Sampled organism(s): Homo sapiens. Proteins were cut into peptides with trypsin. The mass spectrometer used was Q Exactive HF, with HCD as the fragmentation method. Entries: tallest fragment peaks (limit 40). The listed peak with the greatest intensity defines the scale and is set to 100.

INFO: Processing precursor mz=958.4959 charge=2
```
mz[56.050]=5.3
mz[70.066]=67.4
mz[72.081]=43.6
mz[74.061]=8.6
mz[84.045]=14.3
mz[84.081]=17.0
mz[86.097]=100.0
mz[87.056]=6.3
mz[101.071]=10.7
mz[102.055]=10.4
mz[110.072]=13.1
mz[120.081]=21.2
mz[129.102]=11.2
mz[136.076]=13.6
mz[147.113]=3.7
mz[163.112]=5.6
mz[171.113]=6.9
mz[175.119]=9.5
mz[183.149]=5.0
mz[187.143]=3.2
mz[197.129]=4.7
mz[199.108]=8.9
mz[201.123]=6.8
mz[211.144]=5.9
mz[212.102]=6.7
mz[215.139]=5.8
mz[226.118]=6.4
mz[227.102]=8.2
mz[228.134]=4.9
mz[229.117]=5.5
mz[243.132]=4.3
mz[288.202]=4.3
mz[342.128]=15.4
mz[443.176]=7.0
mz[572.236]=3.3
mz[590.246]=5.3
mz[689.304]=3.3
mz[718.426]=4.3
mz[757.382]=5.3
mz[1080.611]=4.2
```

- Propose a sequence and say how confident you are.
  1. TPEDFVFPLLPNEELR 0.99

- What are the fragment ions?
  70.066 -> Imm-P | 72.081 -> Imm-V | 74.061 -> a1 | 84.045 -> Imm-E-18 | 86.097 -> Imm-L/I | 87.056 -> Imm-N | 102.055 -> Imm-E | 120.081 -> Imm-F | 171.113 -> a2 | 175.119 -> y1 | 183.149 -> int PL-28 | 199.108 -> b2 | 211.144 -> int PL | 212.102 -> int PN | 215.139 -> int EL-28 | 227.102 -> int PE | 243.132 -> int EL | 288.202 -> y2 | 342.128 -> int PED | 443.176 -> b4 | 572.236 -> b5-18 | 590.246 -> b5 | 757.382 -> y6 | 1080.611 -> y9

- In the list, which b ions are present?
  b2, b4 and b5.

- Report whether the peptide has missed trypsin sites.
  Count: 0.

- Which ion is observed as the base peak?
  mz=86.097; ion=Imm-L/I; description=the immonium ion of leucine or isoleucine